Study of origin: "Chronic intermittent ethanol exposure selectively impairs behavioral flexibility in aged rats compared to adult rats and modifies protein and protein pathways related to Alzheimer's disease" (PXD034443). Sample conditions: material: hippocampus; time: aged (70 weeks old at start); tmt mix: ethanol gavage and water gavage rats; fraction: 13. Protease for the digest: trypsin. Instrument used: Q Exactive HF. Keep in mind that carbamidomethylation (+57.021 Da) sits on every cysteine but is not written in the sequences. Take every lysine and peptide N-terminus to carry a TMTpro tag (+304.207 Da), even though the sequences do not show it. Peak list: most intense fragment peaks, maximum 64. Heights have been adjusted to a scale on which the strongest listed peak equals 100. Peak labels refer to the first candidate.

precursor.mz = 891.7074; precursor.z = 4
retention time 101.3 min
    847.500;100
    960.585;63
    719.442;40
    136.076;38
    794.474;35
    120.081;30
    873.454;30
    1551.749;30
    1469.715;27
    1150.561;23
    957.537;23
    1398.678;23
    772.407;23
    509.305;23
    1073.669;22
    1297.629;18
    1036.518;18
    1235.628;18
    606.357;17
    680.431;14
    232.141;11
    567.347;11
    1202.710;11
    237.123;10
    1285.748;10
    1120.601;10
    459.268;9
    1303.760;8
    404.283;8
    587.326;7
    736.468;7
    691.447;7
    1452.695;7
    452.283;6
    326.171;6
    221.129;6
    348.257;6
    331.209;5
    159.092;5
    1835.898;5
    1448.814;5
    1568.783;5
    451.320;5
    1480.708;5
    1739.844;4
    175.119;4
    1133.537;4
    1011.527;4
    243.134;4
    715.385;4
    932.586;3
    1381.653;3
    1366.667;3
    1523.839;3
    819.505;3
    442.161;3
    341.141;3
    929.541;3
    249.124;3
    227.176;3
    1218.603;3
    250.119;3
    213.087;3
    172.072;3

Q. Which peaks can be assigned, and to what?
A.
ion	m/z
y1	175.119
y2	232.141
y3	331.209
y5	459.268
y6	587.326
y7	715.385
y8	772.407
y9	873.454
y10	1036.518
y11	1150.561
y12	1297.629
y13	1398.678
y14	1469.715
y15	1568.783
y17	1739.844
b1	452.283
b2	509.305
b3	606.357
b4	719.442
b5	847.500
b6	960.585
b7	1073.669
b8	1202.710
b9	1303.760
b11	1523.839
y11-NH3	1133.537
y13-NH3	1381.653
y14-NH3	1452.695
y15-NH3	1551.749
b9-H2O	1285.748
b10-H2O	1448.814
a4	691.447
a5	819.505
a6	932.586
internal GN	172.072
internal TF-CO	221.129
internal IL	227.176
internal LE	243.134
internal TF	249.124
imm(F)	120.081
imm(Y)	136.076

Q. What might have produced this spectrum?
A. FGPLQILETYGATEGNVATFNYTGQQGAVGR
Est. probability: 99%

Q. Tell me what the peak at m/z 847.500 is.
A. That's b5 at m/z 847.500, in other words the first 5 residues (FGPLQ), charge 1+.

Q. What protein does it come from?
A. long-chain-fatty-acid--CoA ligase (Slc27a3, A6J6L8), residues 400 to 430.

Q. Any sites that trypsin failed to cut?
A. None were missed.

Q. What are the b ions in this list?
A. b1, b2, b3, b4, b5, b6, b7, b8, b9 and b11.